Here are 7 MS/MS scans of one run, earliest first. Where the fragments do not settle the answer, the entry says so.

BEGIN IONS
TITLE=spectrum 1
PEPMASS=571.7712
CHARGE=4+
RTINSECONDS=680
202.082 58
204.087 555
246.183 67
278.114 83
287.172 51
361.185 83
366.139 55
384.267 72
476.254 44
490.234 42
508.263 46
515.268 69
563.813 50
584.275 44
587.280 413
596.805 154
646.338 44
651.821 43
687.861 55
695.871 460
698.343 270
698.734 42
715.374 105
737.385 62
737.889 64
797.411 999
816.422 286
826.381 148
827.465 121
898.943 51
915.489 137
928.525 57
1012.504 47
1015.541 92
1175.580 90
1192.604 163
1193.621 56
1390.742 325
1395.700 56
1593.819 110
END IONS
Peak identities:
m/z 361.185: y3+
m/z 490.234: y4+
m/z 587.280: y5+
m/z 715.374: y6+
m/z 816.422: y7+
m/z 915.489: y8+
m/z 515.268: y9++
m/z 1192.604: y10+
m/z 596.805: y10++
m/z 646.338: y11++
m/z 476.254: b4+
m/z 698.343: y6-NH3+
m/z 1012.504: y9-NH3+
m/z 1175.580: y10-NH3+
m/z 204.087: HexNAc
m/z 366.139: HexHexNAc
m/z 695.871: Y0++
m/z 797.411: Y1++
m/z 898.943: Y2++
m/z 1390.742: Y0+
m/z 1593.819: Y1+
m/z 278.114: internal-YN
Proposed peptide: VVYN(+892.32)VTKPEGER via the M+1 peak
Match confidence: 90%
Modified residues: an N-glycan of composition HexNAc2Hex3 on N4 | Matched intensity: 79% | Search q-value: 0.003 | Order not fixed by the main ion series: G10-R12

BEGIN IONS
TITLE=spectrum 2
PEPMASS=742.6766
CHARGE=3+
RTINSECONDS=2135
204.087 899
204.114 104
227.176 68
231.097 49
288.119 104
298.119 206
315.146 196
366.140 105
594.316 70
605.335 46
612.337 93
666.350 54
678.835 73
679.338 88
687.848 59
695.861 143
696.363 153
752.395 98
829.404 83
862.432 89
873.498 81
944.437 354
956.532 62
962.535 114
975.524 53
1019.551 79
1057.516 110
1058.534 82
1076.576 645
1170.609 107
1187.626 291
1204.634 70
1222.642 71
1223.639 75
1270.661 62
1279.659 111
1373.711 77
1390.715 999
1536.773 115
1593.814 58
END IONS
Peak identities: none made
Proposed peptide: no reliable match

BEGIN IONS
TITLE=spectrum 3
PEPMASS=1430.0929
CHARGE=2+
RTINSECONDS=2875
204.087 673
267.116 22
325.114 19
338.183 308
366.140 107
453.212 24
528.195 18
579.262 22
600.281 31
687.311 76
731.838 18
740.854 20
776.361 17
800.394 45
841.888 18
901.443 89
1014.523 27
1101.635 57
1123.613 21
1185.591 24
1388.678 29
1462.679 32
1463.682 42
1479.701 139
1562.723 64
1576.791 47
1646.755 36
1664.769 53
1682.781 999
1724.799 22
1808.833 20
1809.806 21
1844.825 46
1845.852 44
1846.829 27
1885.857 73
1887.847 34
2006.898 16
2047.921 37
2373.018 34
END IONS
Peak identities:
m/z 338.183: y2+
m/z 453.212: y3+
m/z 600.281: y4+
m/z 687.311: y5+
m/z 800.394: y6+
m/z 901.443: y7+
m/z 1014.523: y8+
m/z 1185.591: y10+
m/z 579.262: b5+
m/z 776.361: b7-NH3+
m/z 267.116: a2+
m/z 204.087: HexNAc
m/z 366.140: HexHexNAc
m/z 528.195: Hex2HexNAc
m/z 841.888: Y1++
m/z 1479.701: Y0+
m/z 1682.781: Y1+
m/z 1885.857: Y2+
m/z 2047.921: Y3+
Proposed peptide: YMGN(+1378.48)LTLSFDYR via the M+1 peak
Match confidence: 90%
Modified residues: an N-glycan of composition HexNAc2Hex6 on N4 | Matched intensity: 80% | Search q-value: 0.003 | Order not fixed by the main ion series: Y1-M2, G3-N4, Y11-R12

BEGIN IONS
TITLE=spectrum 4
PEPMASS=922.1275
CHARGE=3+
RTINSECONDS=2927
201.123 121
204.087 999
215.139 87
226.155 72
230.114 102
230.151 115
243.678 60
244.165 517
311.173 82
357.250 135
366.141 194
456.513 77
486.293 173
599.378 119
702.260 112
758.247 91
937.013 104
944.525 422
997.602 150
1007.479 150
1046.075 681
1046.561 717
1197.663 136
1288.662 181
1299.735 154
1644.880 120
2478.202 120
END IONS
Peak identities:
m/z 244.165: y2+
m/z 357.250: y3+
m/z 486.293: y4+
m/z 599.378: y5+
m/z 997.602: y9+
m/z 1197.663: y11+
m/z 230.151: b2+
m/z 1644.880: b15+
m/z 226.155: y2-H2O+
m/z 204.087: HexNAc
m/z 366.141: HexHexNAc
m/z 944.525: Y0++
m/z 1046.075: Y1++
Proposed peptide: TKVNFTAEGELVIELPK, glycosylated (about 876 Da of glycan, composition uncertain)
Match confidence: 90%

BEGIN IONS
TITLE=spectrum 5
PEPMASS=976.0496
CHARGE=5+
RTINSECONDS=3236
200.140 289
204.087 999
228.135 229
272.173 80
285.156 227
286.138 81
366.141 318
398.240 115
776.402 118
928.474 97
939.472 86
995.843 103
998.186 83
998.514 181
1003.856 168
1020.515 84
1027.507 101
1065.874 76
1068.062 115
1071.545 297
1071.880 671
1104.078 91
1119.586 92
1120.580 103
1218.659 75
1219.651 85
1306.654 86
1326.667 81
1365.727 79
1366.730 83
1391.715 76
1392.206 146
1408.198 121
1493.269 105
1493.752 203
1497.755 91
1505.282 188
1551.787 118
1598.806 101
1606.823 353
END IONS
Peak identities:
m/z 272.173: y2+
m/z 776.402: y6+
m/z 1027.507: y8+
m/z 1068.062: y18++
m/z 1306.654: y22++
m/z 1391.715: y24++
m/z 228.135: b2+
m/z 285.156: b3+
m/z 398.240: b4+
m/z 1497.755: b14+
m/z 200.140: a2+
m/z 204.087: HexNAc
m/z 366.141: HexHexNAc
m/z 1003.856: Y0+++
m/z 1071.545: Y1+++
m/z 1505.282: Y0++
m/z 1606.823: Y1++
m/z 1071.880: Y1+++ 13C
m/z 1392.206: y24++ 13C
Proposed peptide: NIGLYEN(+1866.69)ATAVHLTIQMLHNNYQVPR
Match confidence: 90%
Modified residues: an N-glycan of composition HexNAc6Hex4 on N7 | Error: -1.0 ppm | Matched intensity: 69% | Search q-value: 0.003 | Order not fixed by the main ion series: N1-I2, Y5-A8, T9-T14, I15-L18, H19-N20, N21-V24, P25-R26

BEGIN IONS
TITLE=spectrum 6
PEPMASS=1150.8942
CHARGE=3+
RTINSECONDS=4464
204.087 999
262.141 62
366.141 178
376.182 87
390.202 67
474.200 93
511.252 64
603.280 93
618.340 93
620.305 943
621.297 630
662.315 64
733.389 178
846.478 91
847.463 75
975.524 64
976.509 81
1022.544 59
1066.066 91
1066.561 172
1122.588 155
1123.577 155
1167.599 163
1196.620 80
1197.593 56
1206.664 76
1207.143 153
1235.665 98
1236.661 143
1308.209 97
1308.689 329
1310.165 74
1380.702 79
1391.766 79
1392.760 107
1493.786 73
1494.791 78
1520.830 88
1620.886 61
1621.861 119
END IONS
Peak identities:
m/z 262.141: y2+
m/z 376.182: y3+
m/z 620.305: y5+
m/z 733.389: y6+
m/z 846.478: y7+
m/z 975.524: y8+
m/z 1122.588: y9+
m/z 1235.665: y10+
m/z 618.340: y10++
m/z 1391.766: y12+
m/z 1620.886: y14+
m/z 1066.066: y19++
m/z 603.280: y5-NH3+
m/z 662.315: b7-NH3+
m/z 204.087: HexNAc
m/z 366.141: HexHexNAc
m/z 1206.664: Y0++
m/z 1308.209: Y1++
m/z 390.202: internal-IFE
m/z 474.200: internal-PFND
m/z 511.252: internal-PEGNI
m/z 1066.561: y19++ 13C
m/z 1236.661: y10+ 13C
m/z 1392.760: y12+ 13C
Proposed peptide: APIPEGNITQGVIFELLPFNDK plus an N-glycan near 1038 Da; its composition is open
Match confidence: 90%

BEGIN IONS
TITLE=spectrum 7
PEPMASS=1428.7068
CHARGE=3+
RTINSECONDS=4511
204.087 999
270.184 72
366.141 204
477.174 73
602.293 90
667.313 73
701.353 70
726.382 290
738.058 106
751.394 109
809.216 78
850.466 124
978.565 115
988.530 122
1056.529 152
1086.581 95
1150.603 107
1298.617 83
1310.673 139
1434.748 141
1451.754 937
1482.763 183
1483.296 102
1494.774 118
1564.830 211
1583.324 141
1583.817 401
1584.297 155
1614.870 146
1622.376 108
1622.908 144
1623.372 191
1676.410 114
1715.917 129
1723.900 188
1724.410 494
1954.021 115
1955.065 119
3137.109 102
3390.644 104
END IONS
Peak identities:
m/z 751.394: y6+
m/z 850.466: y7+
m/z 978.565: y8+
m/z 1451.754: y12+
m/z 726.382: y12++
m/z 1564.830: y13+
m/z 1954.021: y16+
m/z 1434.748: y12-NH3+
m/z 204.087: HexNAc
m/z 366.141: HexHexNAc
m/z 1622.376: Y0++
m/z 1723.900: Y1++
m/z 602.293: internal-PFNDK
m/z 1724.410: Y1++ 13C
Proposed peptide: APIPEGNITQGVIFELLPFNDKVQSFELK plus an N-glycan near 1038 Da; its composition is open, taking the precursor as the M+2 isotope peak
Match confidence: 90%

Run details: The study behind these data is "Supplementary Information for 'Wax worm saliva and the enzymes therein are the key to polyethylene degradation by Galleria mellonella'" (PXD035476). The sample comes from Galleria mellonella. The study asks whether wax worm (Galleria mellonella larva) saliva and its enzymes oxidize and depolymerize polyethylene. Saliva proteins were profiled by shotgun proteomics, and fractions from size exclusion and ion exchange chromatography were analysed to narrow down candidate oxidases. Saliva diluted in Tris-Cl/NaCl/DTT/glycerol buffer; tryptic peptides separated on Easy-nLC 1000 with PepMap C18 (15 cm), 60 min gradient; Q Exactive HF, data-dependent top-15 HCD, positive mode; Sequest/Proteome Discoverer search. The sample: material: saliva; time: larva; medium: beeswax. Proteins were digested with trypsin. Instrument of acquisition: Q Exactive HF.